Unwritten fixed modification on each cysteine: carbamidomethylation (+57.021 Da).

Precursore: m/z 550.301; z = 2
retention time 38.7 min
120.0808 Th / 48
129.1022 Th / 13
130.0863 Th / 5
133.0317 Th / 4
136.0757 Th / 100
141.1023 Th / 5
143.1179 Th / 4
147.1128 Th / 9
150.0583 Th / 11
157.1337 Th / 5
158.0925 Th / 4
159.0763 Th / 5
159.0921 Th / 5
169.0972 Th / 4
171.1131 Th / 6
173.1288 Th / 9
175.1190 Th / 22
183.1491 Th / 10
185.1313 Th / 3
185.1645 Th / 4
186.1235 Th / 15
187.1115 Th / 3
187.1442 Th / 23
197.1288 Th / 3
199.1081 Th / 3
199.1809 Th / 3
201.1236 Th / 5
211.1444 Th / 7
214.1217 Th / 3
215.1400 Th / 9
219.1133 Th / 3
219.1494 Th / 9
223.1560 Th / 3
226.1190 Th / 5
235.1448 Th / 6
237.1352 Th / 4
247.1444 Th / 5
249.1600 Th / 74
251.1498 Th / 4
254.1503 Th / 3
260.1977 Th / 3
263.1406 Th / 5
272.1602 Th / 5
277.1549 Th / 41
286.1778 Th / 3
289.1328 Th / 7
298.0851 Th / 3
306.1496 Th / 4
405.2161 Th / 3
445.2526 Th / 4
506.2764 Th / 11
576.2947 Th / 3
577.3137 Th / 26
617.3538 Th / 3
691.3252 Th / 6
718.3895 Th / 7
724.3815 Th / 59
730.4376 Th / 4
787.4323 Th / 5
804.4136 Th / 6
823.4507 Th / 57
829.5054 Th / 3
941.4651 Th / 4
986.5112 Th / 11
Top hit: LYVFASIMR (confidence 99%)
Modifications: none
Calculated monoisotopic mass: 1098.5896 Da
Cleavages seen: 6 of 8
Observed mass: 1098.587 Da
Fragment matches:
120.0808 Th / 48 immonium F
129.1022 Th / 13 none
130.0863 Th / 5 none
133.0317 Th / 4 none
136.0757 Th / 100 immonium Y
141.1023 Th / 5 none
143.1179 Th / 4 none
147.1128 Th / 9 none
150.0583 Th / 11 none
157.1337 Th / 5 none
158.0925 Th / 4 y1-NH3
159.0763 Th / 5 internal AS
159.0921 Th / 5 none
169.0972 Th / 4 none
171.1131 Th / 6 none
173.1288 Th / 9 internal SI-CO
175.1190 Th / 22 y1
183.1491 Th / 10 none
185.1313 Th / 3 none
185.1645 Th / 4 none
186.1235 Th / 15 none
187.1115 Th / 3 none
187.1442 Th / 23 none
197.1288 Th / 3 none
199.1081 Th / 3 none
199.1809 Th / 3 none
201.1236 Th / 5 internal SI
211.1444 Th / 7 none
214.1217 Th / 3 none
215.1400 Th / 9 none
219.1133 Th / 3 internal FA
219.1494 Th / 9 internal VF-CO
223.1560 Th / 3 none
226.1190 Th / 5 none
235.1448 Th / 6 internal YV-CO
237.1352 Th / 4 none
247.1444 Th / 5 internal VF
249.1600 Th / 74 a2
251.1498 Th / 4 none
254.1503 Th / 3 internal ASI-H2O
260.1977 Th / 3 none
263.1406 Th / 5 internal YV
272.1602 Th / 5 internal ASI
277.1549 Th / 41 b2
286.1778 Th / 3 none
289.1328 Th / 7 y2-NH3
298.0851 Th / 3 none
306.1496 Th / 4 none
405.2161 Th / 3 internal VFAS
445.2526 Th / 4 none
506.2764 Th / 11 y4
576.2947 Th / 3 none
577.3137 Th / 26 y5
617.3538 Th / 3 none
691.3252 Th / 6 none
718.3895 Th / 7 none
724.3815 Th / 59 y6
730.4376 Th / 4 none
787.4323 Th / 5 none
804.4136 Th / 6 none
823.4507 Th / 57 y7
829.5054 Th / 3 none
941.4651 Th / 4 none
986.5112 Th / 11 y8

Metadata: The digest was prepared with trypsin. Acquisition: HCD on Q Exactive HF.